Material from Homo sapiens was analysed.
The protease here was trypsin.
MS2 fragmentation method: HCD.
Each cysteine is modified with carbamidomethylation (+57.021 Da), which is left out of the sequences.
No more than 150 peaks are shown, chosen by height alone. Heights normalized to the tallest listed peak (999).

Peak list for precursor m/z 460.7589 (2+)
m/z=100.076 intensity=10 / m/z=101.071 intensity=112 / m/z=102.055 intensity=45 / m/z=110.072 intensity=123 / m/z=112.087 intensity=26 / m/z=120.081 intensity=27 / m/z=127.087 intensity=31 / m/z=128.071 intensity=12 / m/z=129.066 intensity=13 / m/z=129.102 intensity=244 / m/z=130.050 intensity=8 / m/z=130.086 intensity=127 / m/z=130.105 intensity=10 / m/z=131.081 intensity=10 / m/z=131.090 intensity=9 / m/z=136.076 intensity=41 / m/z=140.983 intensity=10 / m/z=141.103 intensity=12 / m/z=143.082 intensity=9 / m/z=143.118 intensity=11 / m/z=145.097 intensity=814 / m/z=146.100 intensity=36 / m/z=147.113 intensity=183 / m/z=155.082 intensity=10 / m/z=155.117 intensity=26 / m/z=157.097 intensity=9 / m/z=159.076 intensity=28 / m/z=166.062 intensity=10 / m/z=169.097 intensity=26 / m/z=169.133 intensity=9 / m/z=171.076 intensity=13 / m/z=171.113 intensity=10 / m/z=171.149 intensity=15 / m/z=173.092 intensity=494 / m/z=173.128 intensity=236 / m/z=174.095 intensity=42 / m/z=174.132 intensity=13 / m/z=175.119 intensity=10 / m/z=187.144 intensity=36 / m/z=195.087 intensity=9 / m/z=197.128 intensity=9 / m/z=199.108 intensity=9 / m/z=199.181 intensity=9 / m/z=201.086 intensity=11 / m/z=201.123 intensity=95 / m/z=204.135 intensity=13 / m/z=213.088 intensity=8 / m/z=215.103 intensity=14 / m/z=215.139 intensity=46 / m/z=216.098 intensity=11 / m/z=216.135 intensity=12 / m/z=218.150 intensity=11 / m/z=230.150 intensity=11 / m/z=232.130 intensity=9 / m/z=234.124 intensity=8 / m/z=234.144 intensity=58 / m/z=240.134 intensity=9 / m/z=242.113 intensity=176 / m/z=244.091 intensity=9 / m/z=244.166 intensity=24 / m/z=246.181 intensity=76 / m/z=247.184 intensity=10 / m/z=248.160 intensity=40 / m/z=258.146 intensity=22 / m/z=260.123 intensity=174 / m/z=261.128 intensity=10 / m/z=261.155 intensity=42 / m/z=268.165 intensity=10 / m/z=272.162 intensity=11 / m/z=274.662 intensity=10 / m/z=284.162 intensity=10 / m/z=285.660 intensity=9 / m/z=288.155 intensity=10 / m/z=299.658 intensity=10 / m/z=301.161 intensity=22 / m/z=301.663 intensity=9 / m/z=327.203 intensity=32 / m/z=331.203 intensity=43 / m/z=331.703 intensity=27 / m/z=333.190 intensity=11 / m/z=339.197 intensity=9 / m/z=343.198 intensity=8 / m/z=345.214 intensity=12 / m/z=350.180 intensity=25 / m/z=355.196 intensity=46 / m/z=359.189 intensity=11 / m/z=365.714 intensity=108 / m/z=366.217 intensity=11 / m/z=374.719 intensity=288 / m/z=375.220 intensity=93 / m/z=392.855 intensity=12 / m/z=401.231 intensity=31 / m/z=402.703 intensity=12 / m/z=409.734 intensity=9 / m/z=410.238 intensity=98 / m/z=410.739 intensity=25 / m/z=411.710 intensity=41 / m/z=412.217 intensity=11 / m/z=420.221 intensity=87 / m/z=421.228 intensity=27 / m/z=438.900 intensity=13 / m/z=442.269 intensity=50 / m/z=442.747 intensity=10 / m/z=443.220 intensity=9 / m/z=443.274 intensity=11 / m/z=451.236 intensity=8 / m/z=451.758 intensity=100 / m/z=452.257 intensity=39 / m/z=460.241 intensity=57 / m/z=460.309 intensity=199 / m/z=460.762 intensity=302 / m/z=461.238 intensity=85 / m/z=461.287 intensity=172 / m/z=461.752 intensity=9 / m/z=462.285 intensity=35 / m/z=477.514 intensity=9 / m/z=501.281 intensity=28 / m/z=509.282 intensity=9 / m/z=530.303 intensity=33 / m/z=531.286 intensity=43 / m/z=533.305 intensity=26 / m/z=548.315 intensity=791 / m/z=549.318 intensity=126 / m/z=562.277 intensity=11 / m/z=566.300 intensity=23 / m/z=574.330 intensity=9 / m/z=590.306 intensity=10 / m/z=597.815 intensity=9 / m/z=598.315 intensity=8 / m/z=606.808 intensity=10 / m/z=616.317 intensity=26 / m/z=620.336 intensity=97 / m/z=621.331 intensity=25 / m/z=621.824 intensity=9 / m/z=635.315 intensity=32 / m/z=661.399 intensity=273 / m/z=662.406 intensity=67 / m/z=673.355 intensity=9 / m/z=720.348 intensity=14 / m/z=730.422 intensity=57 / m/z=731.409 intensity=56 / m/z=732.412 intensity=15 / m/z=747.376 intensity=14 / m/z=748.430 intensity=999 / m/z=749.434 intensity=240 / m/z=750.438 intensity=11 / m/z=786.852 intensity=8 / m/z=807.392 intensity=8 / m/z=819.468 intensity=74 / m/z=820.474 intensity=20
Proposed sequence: TASLSGRTK (good, 90%)
Modified residues: none; Calculated mass: 919.5087 Da; Explained intensity: 74%; Backbone bonds with an ion: 6 of 8; Measured neutral mass: 919.503 Da; Order not shown by the fragments: S5-R7
Peak labels: [(748.430, "y7+"), (145.097, "a2+"), (548.315, "y5+"), (173.092, "b2+"), (460.762, "parent++"), (374.719, "y7++"), (661.399, "y6+"), (129.102, "y1-H2O+"), (749.434, "y7+ M+1"), (173.128, "int SL-CO"), (147.113, "y1+"), (242.113, "b3-H2O+"), (260.123, "b3+"), (130.086, "y1-NH3+"), (549.318, "y5+ M+1"), (365.714, "y7-H2O++"), (451.758, "parent-H2O++"), (410.238, "y8++"), (201.123, "int SL"), (375.220, "y7++ M+1"), (819.468, "y8+"), (662.406, "y6+ M+1"), (730.422, "y7-H2O+"), (731.409, "y7-NH3+"), (355.196, "b4-H2O+"), (531.286, "y5-NH3+"), (331.203, "y6++"), (174.095, "b2+ M+1"), (248.160, "y2+"), (452.257, "parent-H2O++ M+1"), (146.100, "a2+ M+1"), (530.303, "y5-H2O+"), (401.231, "y8-H2O++"), (159.076, "int AS"), (331.703, "y6++ M+1"), (112.087, "R-NH3 immonium"), (410.739, "y8++ M+1"), (301.161, "int SGR"), (258.146, "int LSG"), (820.474, "y8+ M+1"), (732.412, "y7-NH3+ M+1"), (174.132, "int SL-CO M+1"), (366.217, "y7-H2O++ M+1"), (272.162, "int ASL"), (230.150, "y2-H2O+"), (443.274, "y4-H2O+"), (750.438, "y7+ M+2"), (155.082, "b2-H2O+"), (131.081, "int AS-CO"), (274.662, "y5++"), (261.128, "b3+ M+1"), (288.155, "int SLS"), (130.105, "y1-H2O+ M+1"), (131.090, "y1-NH3+ M+1"), (232.130, "a3+"), (240.134, "int LSG-H2O")]